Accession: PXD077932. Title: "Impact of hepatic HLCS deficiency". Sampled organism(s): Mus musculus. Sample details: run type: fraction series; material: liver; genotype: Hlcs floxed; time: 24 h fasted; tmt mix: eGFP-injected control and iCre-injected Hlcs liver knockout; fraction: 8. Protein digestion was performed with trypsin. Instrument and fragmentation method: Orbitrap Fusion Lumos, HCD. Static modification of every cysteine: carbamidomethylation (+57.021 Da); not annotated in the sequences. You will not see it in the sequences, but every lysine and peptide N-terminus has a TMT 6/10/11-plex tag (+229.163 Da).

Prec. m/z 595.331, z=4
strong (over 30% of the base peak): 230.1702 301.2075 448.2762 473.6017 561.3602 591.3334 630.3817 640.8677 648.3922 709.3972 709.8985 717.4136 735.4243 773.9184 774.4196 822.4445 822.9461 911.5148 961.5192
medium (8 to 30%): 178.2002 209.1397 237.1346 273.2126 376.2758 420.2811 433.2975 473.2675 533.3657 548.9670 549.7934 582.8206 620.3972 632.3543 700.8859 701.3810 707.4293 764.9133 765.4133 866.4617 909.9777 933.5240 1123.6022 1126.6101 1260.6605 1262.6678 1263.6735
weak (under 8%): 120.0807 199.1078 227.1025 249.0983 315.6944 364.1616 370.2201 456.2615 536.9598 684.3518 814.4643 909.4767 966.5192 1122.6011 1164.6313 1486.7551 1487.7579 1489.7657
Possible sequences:
  AFLSSPEHVNRPIN(-nh3)GNGK, 0.35
  AFLSSPEHVNRPINGN(-nh3)GK, 0.35
Positional isomers that this scan does not fully resolve.
Precursor neutral mass: 2377.295 Da
Peak assignments (first sequence): b_2 (448.2762), y_10++ (640.8677), y_11++ M+1 (709.8985), b_4 (648.3922), y_11++ (709.3972), b_3 (561.3602), b_5 (735.4243), y_9++ (591.3334), b_4-H2O (630.3817), y_7 (911.5148), b_12-NH3++ (774.4196), b_5-H2O (717.4136), b_7 (961.5192), whole tag (230.1702), y_12++ (773.9184), b_1 (301.2075), y_13++ (822.4445), y_11+++ M+1 (473.6017), a_5 (707.4293), y_5 (701.3810), y_11+++ (473.2675), a_7 (933.5240), y_12-H2O++ M+1 (765.4133), y_2 (433.2975), y_12-H2O++ (764.9133), HV-CO internal (209.1397), a_3 (533.3657), y_11-NH3++ (700.8859), a_2 (420.2811), y_9-NH3++ (582.8206), b_8++ (549.7934), HV internal (237.1346), y_1 (376.2758), a_4 (620.3972), y_10-NH3++ (632.3543), a_1 (273.2126), PE-CO internal (199.1078), PE internal (227.1025), y_5-NH3 (684.3518), y_7++ (456.2615), y_15++ (909.4767), y_6 (814.4643), imm. F (120.0807), y_9-NH3 (1164.6313), VNR internal (370.2201), PEH internal (364.1616)